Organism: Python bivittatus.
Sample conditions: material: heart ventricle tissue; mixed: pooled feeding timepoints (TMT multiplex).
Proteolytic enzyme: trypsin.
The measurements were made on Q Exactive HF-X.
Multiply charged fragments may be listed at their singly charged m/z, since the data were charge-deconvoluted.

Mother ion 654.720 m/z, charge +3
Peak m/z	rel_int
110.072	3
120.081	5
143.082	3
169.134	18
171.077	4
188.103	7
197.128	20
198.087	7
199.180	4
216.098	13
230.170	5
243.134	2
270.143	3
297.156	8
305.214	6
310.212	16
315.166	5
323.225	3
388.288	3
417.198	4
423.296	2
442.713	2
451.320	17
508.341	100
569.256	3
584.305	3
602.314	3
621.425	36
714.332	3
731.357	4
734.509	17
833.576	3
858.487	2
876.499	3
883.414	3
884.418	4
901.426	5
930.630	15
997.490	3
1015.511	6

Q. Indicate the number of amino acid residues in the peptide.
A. Peptide length = 16 residues.

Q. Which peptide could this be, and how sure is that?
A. NTVSSLESTLPVLLGK(tmtpro) 99%

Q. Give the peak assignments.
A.
451.320	y1
508.341	y2
621.425	y3
734.509	y4
833.576	y5
930.630	y6
216.098	b2
315.166	b3
602.314	b6
731.357	b7
198.087	b2-H2O
297.156	b3-H2O
584.305	b6-H2O
714.332	b7-NH3
901.426	b9-H2O
188.103	a2
169.134	int(PV-CO)
197.128	int(PV)
243.134	int(LE)
310.212	int(LPV)
417.198	int(SSLE)
423.296	int(LPVL)
305.214	whole tag

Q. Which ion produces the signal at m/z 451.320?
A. mz=451.320; ion=y1; description=the last residue (K), charge 1+

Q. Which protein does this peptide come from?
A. Laminin subunit alpha-5 (LOC103055002, A0A9F2R8Z5), residues 1028 to 1043.